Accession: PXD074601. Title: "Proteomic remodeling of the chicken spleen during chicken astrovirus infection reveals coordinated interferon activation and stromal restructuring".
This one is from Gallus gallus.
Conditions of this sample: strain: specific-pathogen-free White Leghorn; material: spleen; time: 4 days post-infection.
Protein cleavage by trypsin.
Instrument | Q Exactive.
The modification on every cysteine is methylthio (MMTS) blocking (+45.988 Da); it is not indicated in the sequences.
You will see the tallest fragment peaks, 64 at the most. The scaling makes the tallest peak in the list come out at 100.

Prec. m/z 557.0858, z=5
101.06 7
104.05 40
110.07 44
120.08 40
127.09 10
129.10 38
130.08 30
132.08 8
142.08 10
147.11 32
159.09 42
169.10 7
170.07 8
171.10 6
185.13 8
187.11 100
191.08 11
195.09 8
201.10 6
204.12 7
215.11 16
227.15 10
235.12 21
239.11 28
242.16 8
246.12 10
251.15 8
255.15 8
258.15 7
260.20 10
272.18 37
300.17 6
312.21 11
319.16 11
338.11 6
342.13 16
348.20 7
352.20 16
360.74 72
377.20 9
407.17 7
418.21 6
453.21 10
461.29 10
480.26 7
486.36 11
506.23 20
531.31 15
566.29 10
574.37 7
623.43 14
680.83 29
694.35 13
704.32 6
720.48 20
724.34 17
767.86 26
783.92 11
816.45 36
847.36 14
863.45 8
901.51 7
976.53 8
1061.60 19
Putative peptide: DVTHIQFTSWPDHGVPEDPHLLLK - fairly confident, 90%
Elemental formula: C128H189N33O37
Error: +0.1 ppm
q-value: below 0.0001
Fragment assignments:
y2 260.20
y4 486.36
y5 623.43
y6 720.48
y6 2+ 360.74
y9 1061.60
y9 2+ 531.31
y14 2+ 783.92
b4 453.21
b5 566.29
b6 694.35
a2 187.11
PED internal 342.13
PHL internal 348.20
PDHG internal 407.17
PHLL internal 461.29
THIQ internal 480.26
PDHGV internal 506.23
PHLLL internal 574.37
imm(H) 110.07
imm(F) 120.08
imm(W) 159.09